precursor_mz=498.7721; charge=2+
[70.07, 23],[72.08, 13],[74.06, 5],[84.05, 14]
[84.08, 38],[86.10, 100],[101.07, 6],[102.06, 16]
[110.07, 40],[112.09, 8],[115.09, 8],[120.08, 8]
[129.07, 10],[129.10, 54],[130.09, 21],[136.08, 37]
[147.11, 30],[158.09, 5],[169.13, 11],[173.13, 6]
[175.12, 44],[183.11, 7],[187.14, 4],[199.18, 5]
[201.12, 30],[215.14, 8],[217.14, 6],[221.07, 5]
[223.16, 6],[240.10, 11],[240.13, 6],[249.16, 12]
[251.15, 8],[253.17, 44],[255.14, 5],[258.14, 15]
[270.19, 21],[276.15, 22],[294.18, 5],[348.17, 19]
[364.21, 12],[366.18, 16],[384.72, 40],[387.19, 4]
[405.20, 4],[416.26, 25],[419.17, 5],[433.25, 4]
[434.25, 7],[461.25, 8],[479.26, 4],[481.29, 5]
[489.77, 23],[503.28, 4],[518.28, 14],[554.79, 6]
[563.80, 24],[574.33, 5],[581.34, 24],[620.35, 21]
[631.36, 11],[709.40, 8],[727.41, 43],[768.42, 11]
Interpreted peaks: 147.11 = y1 +K | 276.15 = y2 +E | 518.28 = y4 +LE | 631.36 = y5 +I | 768.42 = y6 +H | 384.72 = y6^2 | 434.25 = y7^2 +V | 366.18 = b3 +EVH | 479.26 = b4 +I | 240.13 = b4^2 | 129.10 = y1-H2O | 130.09 = y1-NH3 | 258.14 = y2-H2O | 387.19 = y3-H2O | 348.17 = b3-H2O | 461.25 = b4-H2O | 574.33 = b5-H2O | 102.06 = a1 | 201.12 = a2 | 489.77 = precursor-H2O^2 | 223.16 = int HI-CO | 251.15 = int HI | 72.08 = immonium V | 84.05 = immonium E-H2O | 84.08 = immonium K-NH3 | 86.10 = immonium L/I | 110.07 = immonium H
Match: EVHILEEK (99%)
PTMs: none | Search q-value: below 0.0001 | Source protein: Golgin subfamily A member 4 (GOLGA4, Q13439)

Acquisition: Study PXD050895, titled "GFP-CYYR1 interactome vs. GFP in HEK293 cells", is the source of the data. This one is from Homo sapiens. The peptides result from digestion with trypsin. Data were collected with HCD fragmentation on Q Exactive HF-X.